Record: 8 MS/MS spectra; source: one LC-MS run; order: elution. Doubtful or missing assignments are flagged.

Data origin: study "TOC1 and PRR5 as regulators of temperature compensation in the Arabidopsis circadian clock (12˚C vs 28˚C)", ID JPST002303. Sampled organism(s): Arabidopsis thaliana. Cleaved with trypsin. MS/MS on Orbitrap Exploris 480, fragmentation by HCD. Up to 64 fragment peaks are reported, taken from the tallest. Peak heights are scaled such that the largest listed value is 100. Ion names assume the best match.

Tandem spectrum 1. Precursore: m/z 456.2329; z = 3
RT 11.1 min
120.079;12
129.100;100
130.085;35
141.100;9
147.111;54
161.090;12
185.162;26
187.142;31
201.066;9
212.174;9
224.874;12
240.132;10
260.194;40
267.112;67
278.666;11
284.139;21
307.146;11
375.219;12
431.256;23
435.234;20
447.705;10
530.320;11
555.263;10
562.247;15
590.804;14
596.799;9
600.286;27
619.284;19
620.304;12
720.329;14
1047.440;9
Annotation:
y1-H2O: 129.100
y1: 147.111
y2: 260.194
y1-NH3: 130.085
y5: 619.284
y6: 720.329
y3: 375.219
imm F: 120.079
b2-H2O: 240.132
y9²⁺: 555.263
Proposed sequence: KEFNKTEDDLK (99%)
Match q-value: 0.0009

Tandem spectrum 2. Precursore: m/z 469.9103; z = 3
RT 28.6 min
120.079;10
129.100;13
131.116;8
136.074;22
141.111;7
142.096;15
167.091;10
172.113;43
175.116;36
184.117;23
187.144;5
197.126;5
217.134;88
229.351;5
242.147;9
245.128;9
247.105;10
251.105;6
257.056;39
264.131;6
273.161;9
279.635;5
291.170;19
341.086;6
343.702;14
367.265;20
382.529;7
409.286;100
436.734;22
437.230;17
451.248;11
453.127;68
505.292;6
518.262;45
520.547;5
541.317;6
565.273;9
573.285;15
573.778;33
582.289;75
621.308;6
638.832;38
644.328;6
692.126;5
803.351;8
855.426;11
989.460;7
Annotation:
a2: 217.134
y9²⁺: 582.289
y8²⁺: 518.262
y10²⁺: 638.832
y1: 175.116
y9-NH3²⁺: 573.778
y7²⁺: 436.734
imm Y: 136.074
y9-H2O²⁺: 573.285
y5²⁺: 343.702
y7-NH3: 855.426
b2: 245.128
int LQ: 242.147
y4-NH3: 541.317
Proposed sequence: MLQYGEQNIRR (99%)
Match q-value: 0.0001; Source protein: 26S proteasome non-ATPase regulatory subunit 2 homolog A (RPN1A, Q9SIV2)

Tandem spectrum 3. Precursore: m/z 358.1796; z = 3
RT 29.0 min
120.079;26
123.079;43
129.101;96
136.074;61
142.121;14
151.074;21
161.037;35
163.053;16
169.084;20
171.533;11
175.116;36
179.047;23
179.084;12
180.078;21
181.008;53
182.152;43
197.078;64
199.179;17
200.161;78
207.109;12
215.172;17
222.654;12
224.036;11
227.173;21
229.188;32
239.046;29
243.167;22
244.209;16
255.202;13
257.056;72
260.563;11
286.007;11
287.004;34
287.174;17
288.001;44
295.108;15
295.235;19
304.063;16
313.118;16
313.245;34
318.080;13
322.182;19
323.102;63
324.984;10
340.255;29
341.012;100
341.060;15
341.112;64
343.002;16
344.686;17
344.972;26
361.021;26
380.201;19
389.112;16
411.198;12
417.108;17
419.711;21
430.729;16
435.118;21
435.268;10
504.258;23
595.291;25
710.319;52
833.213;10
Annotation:
imm Y: 136.074
y5: 710.319
y1: 175.116
imm F: 120.079
y4: 595.291
y6²⁺: 419.711
y2: 322.182
y6-NH3²⁺: 411.198
a2: 207.109
y3: 435.268
Proposed sequence: AYKDC[Carbamidomethyl]LFR (99%)
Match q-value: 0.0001

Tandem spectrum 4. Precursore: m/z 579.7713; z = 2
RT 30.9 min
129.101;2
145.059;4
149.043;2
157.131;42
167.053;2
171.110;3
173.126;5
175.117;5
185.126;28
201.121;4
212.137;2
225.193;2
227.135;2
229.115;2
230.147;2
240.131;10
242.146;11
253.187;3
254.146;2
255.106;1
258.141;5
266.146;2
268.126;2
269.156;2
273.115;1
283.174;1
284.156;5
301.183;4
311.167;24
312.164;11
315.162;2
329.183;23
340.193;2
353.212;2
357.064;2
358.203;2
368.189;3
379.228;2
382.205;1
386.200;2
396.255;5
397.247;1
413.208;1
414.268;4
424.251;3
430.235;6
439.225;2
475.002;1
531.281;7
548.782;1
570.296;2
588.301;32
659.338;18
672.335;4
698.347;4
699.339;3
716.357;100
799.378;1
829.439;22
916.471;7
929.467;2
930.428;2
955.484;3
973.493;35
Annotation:
a2: 201.121
y8: 930.428
b2: 229.115
y1-H2O: 129.101
y2-H2O: 230.147
y7: 799.378
Proposed sequence: VEMSVYDSTK (55%)

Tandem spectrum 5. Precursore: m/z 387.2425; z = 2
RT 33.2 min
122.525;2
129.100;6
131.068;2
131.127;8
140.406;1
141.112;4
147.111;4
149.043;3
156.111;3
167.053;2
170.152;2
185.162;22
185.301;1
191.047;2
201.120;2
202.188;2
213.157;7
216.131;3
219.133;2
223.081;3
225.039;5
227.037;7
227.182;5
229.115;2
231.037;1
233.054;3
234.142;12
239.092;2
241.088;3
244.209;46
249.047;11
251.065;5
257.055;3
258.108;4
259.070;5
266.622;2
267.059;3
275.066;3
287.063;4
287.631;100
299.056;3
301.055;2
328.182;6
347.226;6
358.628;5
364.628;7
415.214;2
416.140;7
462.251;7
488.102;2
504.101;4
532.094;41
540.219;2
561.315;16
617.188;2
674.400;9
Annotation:
a2: 185.162
y5: 561.315
y2: 234.142
y6: 674.400
b2: 213.157
y4: 462.251
y3: 347.226
y1-H2O: 129.100
y1: 147.111
y2-H2O: 216.131
Proposed sequence: VLVDISK (99%)
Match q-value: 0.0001

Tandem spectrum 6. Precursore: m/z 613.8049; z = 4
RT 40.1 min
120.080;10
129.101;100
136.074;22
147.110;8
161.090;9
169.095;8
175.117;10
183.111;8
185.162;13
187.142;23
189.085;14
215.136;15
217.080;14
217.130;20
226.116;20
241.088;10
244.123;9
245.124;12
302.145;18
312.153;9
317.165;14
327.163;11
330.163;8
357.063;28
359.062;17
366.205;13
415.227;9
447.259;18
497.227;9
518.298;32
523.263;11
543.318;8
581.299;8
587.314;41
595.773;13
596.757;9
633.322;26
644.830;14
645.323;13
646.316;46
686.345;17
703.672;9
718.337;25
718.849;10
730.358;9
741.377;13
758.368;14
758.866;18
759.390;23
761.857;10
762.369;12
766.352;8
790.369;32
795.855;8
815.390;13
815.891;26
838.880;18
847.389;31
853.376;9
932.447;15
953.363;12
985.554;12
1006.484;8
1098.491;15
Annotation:
y1-H2O: 129.101
b6: 646.316
y11²⁺: 587.314
y15²⁺: 790.369
y5: 518.298
y16²⁺: 847.389
y6: 633.322
y16-CH4SO²⁺ isotope: 815.891
y13²⁺: 718.337
b7: 759.390
y16-NH3²⁺: 838.880
y15-CH4SO²⁺ isotope: 758.866
y4: 447.259
y9³⁺: 302.145
y13-CH4SO²⁺: 686.345
y18²⁺: 932.447
b2: 217.080
a2: 189.085
y15-CH4SO²⁺: 758.368
y12²⁺: 644.830
y6²⁺: 317.165
y16-CH4SO²⁺: 815.390
b7-H2O: 741.377
b3-H2O: 327.163
imm F: 120.080
y14²⁺: 761.857
int PFGI: 415.227
y1: 147.110
b14-NH3²⁺: 766.352
Proposed sequence: TDKPFGINGSM[Oxidation]DLRDGVDASGRK (99%)
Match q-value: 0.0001

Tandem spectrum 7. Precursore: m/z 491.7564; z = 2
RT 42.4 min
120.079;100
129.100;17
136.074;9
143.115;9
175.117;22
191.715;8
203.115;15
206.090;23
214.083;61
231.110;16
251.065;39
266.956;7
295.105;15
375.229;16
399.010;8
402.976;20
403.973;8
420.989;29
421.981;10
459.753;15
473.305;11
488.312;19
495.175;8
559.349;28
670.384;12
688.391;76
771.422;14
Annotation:
imm F: 120.079
y6: 688.391
y5: 559.349
y1: 175.117
y4: 488.312
b2-CH4SO: 231.110
y3: 375.229
prec-CH4SO²⁺: 459.753
b2: 295.105
y7-CH4SO: 771.422
y6-H2O: 670.384
Proposed sequence: FM[Oxidation]EALSLR (99%)
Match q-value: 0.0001

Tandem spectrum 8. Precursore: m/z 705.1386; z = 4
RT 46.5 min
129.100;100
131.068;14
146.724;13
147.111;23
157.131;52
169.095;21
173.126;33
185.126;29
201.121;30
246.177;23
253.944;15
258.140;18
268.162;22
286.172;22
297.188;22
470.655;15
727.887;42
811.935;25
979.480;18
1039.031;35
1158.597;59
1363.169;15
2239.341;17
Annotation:
y1-H2O: 129.100
y11: 1158.597
a2: 157.131
y14²⁺: 727.887
y20²⁺: 1039.031
int TV-CO: 173.126
int TV: 201.121
b2: 185.126
y16²⁺: 811.935
y1: 147.111
y2: 246.177
b3: 286.172
b3-H2O: 268.162
int PAK: 297.188
int PA: 169.095
int EK: 258.140
Proposed sequence: ALTVVEKPVEEPAPAKPASASLDRDVK (90%)
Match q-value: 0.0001